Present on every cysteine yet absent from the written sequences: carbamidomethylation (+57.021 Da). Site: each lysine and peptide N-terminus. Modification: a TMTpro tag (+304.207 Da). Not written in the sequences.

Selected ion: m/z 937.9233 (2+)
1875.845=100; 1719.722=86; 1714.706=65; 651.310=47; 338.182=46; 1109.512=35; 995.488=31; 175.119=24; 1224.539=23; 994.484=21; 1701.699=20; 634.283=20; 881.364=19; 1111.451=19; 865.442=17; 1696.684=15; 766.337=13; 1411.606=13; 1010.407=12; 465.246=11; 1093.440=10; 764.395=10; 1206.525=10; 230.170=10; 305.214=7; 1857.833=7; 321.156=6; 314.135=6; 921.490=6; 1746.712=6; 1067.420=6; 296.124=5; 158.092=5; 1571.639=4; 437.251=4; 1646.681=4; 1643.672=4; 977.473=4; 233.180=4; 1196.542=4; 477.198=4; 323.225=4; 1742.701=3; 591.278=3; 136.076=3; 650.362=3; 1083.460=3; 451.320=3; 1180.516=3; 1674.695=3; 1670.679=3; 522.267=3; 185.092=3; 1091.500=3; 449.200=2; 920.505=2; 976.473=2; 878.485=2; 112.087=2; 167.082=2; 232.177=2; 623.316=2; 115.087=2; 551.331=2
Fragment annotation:
175.12,y(1)+
338.18,y(2)+
764.40,y(6)+
865.44,y(7)+
994.48,y(8)+
1109.51,y(9)+
465.25,b(1)+
522.27,b(2)+
651.31,b(3)+
766.34,b(4)+
881.36,b(5)+
1010.41,b(6)+
1111.45,b(7)+
1224.54,b(8)+
158.09,y(1)-NH3+
321.16,y(2)-NH3+
634.28,y(5)-NH3+
976.47,y(8)-H2O+
1091.50,y(9)-H2O+
1093.44,b(7)-H2O+
1206.53,b(8)-H2O+
437.25,a(1)+
623.32,a(3)+
1083.46,a(7)+
1196.54,a(8)+
167.08,int(PS-H2O)
185.09,int(PS)
296.12,int(PSE-H2O)
314.14,int(PSE)
477.20,int(PSEY)
112.09,imm R-NH3
136.08,imm Y
305.21,intact tag
Putative peptide: CGEDDETIPSEYR (very strong)
Elemental formula: C71[13C]7H120N18[15N]2O31S
Calculated monoisotopic mass: 1873.8325 Da
Mass error: -0.2 ppm
Explained intensity: 49%
Species: Homo sapiens
Precursor neutral mass: 1873.832 Da

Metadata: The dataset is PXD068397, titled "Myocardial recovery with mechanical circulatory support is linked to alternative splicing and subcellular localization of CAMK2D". Species sampled: Homo sapiens. Digestion protease: trypsin. Recorded on Q Exactive HF-X. Where isotope peaks gave a fragment's charge, it was converted to its singly charged m/z.